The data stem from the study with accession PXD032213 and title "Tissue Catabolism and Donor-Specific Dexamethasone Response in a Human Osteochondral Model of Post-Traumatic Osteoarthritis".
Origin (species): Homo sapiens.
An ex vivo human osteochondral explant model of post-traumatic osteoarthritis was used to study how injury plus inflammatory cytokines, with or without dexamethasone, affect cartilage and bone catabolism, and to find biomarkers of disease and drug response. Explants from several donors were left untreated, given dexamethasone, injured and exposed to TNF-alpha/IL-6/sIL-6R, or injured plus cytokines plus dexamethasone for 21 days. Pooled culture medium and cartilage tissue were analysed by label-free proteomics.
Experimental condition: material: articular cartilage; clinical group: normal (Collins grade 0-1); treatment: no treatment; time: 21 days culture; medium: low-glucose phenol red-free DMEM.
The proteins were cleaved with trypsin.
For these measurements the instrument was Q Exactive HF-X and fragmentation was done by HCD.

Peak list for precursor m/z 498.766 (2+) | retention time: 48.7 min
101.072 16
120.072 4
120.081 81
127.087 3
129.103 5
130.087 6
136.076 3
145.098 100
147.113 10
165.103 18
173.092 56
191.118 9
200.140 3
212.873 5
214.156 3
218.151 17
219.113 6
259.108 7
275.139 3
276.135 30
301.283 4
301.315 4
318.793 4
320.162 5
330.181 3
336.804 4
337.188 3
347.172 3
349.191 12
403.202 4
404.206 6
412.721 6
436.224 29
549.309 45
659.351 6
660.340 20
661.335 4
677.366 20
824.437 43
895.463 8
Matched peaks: {"y1": 147.113, "y2": 218.151, "y3": 349.191, "y4": 436.224, "y5": 549.309, "y6": 677.366, "y7": 824.437, "y7^2": 412.721, "b2": 173.092, "b3": 320.162, "y1-18": 129.103, "y1-17": 130.087, "y2-18": 200.140, "y6-18": 659.351, "y6-17": 660.340, "y6-18^2": 330.181, "y7-17^2": 404.206, "a2": 145.098, "int AF-28": 191.118, "int AF": 219.113, "int FQ": 276.135, "int AFQ": 347.172, "int ISMA": 403.202, "Q immonium": 101.072, "F immonium": 120.081}
Possible sequences:
* TAFQISMAK (high)
PTMs: none; Formula: C44H73N11O13S; Calculated monoisotopic mass: 995.5110 Da; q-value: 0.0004; Measured neutral mass: 995.517 Da